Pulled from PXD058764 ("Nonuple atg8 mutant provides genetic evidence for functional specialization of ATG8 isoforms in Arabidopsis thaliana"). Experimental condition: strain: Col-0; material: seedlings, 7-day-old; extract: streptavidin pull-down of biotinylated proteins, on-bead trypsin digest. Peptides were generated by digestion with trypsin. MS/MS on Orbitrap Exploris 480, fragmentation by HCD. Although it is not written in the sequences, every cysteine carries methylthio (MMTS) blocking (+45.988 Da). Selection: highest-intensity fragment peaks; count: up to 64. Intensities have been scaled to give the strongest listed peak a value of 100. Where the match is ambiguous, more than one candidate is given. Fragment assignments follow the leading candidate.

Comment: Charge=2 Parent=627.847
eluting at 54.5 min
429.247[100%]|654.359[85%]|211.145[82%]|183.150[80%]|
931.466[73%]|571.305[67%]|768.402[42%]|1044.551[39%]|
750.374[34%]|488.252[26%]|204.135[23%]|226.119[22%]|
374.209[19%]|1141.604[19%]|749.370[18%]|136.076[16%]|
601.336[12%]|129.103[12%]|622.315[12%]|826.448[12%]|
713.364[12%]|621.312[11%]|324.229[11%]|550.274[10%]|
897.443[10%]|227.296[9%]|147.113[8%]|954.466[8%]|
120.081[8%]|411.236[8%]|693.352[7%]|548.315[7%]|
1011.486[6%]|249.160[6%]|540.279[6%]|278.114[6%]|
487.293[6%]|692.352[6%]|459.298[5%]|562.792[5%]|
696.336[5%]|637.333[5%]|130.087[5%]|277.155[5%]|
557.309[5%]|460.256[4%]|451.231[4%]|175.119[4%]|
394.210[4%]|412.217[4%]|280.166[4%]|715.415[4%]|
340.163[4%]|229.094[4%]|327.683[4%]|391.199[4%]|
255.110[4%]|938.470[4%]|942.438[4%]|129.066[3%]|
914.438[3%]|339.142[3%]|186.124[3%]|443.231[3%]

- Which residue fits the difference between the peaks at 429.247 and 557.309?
  The difference is 128.062, which corresponds to glutamine (Q), residue mass 128.059.

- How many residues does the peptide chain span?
  It has 11 residues.

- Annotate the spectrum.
  147.113 is y1 +K; 204.135 is y2 +G; 429.247 is y4 +PQ; 557.309 is y5 +Q; 654.359 is y6 +P; 327.683 is y6++; 768.402 is y7 +N; 931.466 is y8 +Y; 1044.551 is y9 +L; 1141.604 is y10 +P; 571.305 is y10++; 211.145 is b2 +IP; 324.229 is b3 +L; 487.293 is b4 +Y; 601.336 is b5 +N; 826.448 is b7 +PQ; 129.103 is y1-H2O; 130.087 is y1-NH3; 186.124 is y2-H2O; 411.236 is y4-H2O; 412.217 is y4-NH3; 540.279 is y5-NH3; 637.333 is y6-NH3; 914.438 is y8-NH3; 562.792 is y10-NH3++; 183.150 is a2; 459.298 is a4; 226.119 is internal PQ; 249.160 is internal LY-CO; 277.155 is internal LY; 278.114 is internal YN; 340.163 is internal NPQ; 374.209 is internal PLY; 391.199 is internal LYN; 451.231 is internal PQPQ; 488.252 is internal PLYN; 713.364 is internal PLYNPQ; 136.076 is Imm-Y

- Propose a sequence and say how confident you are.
  IPLYNPQPQGK, 0.99

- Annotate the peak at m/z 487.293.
  For m/z 487.293, the assignment is b4: the first 4 residues (IPLY), charge 1+.

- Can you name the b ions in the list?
  b2, b3, b4, b5 and b7.